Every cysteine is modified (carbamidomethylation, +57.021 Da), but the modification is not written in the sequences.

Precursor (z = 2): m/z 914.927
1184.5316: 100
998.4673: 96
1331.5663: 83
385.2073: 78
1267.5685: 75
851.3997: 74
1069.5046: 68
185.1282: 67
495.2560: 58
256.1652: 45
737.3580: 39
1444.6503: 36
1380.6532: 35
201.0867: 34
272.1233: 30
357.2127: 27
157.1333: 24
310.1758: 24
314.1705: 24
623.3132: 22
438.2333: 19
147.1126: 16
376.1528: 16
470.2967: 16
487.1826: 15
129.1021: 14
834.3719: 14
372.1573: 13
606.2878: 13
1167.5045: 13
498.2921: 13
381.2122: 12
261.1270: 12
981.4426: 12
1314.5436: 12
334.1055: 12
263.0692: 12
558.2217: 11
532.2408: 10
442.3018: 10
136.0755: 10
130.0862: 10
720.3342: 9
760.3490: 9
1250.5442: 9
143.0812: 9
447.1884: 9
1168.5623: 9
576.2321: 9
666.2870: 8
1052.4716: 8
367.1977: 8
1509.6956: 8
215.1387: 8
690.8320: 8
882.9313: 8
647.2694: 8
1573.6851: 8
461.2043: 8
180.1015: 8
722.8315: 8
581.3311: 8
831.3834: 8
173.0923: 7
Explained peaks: 147.1126 [y1], 310.1758 [y2], 381.2122 [y3], 438.2333 [y4], 495.2560 [y5], 623.3132 [y6], 737.3580 [y7], 851.3997 [y8], 998.4673 [y9], 1069.5046 [y10], 1184.5316 [y11], 1331.5663 [y12], 666.2870 [y12^2], 1444.6503 [y13], 722.8315 [y13^2], 1573.6851 [y14], 185.1282 [b2], 256.1652 [b3], 385.2073 [b4], 498.2921 [b5], 760.3490 [b7], 831.3834 [b8], 129.1021 [y1-H2O], 130.0862 [y1-NH3], 606.2878 [y6-NH3], 720.3342 [y7-NH3], 834.3719 [y8-NH3], 981.4426 [y9-NH3], 1052.4716 [y10-NH3], 1167.5045 [y11-NH3], 1267.5685 [y12-CH4SO], 1314.5436 [y12-NH3], 1380.6532 [y13-CH4SO], 690.8320 [y13-CH4SO^2], 1509.6956 [y14-CH4SO], 367.1977 [b4-H2O], 581.3311 [b6-CH4SO], 157.1333 [a2], 357.2127 [a4], 470.2967 [a5], 882.9313 [precursor-CH4SO^2], 143.0812 [internal-AA], 173.0923 [internal-AE-CO], 201.0867 [internal-AE], 261.1270 [internal-IM(ox)], 263.0692 [internal-M(ox)D], 272.1233 [internal-AAE], 314.1705 [internal-AEI], 334.1055 [internal-M(ox)DA], 376.1528 [internal-IM(ox)D], 447.1884 [internal-IM(ox)DA], 461.2043 [internal-AEIM(ox)], 136.0755 [immonium Y]
Putative IDs:
1. LAAEIM(ox)DAFNNQGGAYK [high, 99%]
Calculated mass: 1827.8461 Da
Backbone bonds with an ion: 15 of 16
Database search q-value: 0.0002
Organism: Segatella baroniae
Measured neutral mass: 1827.839 Da
Residues the ladder does not order: L1-A2

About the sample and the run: Organism(s): Segatella baroniae B14. Sample details: strain: B14; material: cells; medium: M2-B. The digesting enzyme was trypsin. The measurements used Q Exactive HF as the mass spectrometer and HCD for fragmentation.